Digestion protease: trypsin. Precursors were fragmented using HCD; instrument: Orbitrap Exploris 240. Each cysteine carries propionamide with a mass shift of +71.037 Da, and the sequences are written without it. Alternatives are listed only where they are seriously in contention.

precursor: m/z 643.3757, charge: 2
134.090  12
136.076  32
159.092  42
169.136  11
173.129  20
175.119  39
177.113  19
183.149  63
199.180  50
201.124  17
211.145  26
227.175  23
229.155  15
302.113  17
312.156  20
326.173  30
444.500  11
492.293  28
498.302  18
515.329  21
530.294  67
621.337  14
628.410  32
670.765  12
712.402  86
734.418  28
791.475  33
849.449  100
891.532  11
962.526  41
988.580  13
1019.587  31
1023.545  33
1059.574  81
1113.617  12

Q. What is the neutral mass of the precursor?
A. Take the m/z, subtract 1.00728, multiply what remains by 2, and you get 1284.737 Da.

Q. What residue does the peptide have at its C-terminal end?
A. The residue is arginine (R).

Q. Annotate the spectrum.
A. y1+ 175.119; int LP-CO 183.149; a2+ 199.180; int LP 211.145; b2+ 227.175; int PLD 326.173; y4+ 492.293; y9++ 530.294; y5+ 621.337; y6+ 734.418; y7+ 849.449; y8+ 962.526; y9+ 1059.574

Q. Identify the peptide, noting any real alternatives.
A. ILPLDLEGLFR 99%

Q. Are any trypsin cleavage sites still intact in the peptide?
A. No missed cleavages.

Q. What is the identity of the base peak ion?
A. The ion at m/z 849.449 is y7+, corresponding to the last 7 residues (DLEGLFR), charge 1+.